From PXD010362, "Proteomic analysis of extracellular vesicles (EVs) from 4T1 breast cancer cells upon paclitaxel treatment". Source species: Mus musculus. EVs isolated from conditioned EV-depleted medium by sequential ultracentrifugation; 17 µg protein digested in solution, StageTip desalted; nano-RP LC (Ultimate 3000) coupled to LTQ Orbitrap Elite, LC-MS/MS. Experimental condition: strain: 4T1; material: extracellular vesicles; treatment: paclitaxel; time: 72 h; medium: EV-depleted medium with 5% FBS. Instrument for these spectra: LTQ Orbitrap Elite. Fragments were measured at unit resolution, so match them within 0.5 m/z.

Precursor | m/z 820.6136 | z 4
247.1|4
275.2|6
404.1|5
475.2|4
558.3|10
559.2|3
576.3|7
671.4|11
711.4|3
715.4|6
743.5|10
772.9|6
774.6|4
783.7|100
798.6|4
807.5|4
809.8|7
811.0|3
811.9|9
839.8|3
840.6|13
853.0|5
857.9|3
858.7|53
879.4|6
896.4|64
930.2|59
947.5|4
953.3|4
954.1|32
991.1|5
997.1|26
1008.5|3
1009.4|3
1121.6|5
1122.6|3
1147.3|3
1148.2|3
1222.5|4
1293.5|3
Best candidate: unknown
Precursor neutral mass: 3278.425 Da